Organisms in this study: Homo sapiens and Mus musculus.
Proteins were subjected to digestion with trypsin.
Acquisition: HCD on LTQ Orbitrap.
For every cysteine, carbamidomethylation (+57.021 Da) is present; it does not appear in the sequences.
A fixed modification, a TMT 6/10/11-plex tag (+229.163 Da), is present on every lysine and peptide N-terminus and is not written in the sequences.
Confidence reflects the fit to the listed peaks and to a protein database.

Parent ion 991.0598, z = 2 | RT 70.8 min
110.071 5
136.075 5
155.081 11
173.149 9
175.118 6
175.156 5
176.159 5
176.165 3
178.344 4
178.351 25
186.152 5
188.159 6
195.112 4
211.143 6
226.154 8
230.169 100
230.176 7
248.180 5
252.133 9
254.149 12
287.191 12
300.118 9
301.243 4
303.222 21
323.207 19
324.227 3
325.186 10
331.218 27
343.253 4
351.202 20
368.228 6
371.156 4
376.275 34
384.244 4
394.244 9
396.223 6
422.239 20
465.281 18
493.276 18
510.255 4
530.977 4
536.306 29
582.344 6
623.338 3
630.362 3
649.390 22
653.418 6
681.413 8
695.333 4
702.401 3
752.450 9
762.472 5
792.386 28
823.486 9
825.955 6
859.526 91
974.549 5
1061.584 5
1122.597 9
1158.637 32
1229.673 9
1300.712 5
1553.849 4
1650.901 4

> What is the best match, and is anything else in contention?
{"TPPGVAAPSDPLLCK": "secure, 99%"}

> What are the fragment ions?
mz,ion
155.081,int PG
195.112,int PP
211.143,int PL
230.169,tag ion
252.133,int PPG
254.149,int PGV
300.118,int PSD
303.222,a1
324.227,int PLL
325.186,int PGVA
331.218,b1
351.202,int PPGV
371.156,int APSD
376.275,y1
396.223,int PGVAA
422.239,int PPGVA
493.276,int PPGVAA
510.255,int PSDPL
536.306,y2
582.344,b4
623.338,int PSDPLL
649.390,y3
653.418,a5
681.413,b5
752.450,b6
762.472,y4
823.486,b7
825.955,y14^2
859.526,y5
974.549,y6
1061.584,y7
1122.597,b10
1158.637,y8
1229.673,y9
1300.712,y10
1553.849,y13
1650.901,y14

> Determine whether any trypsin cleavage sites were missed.
None present.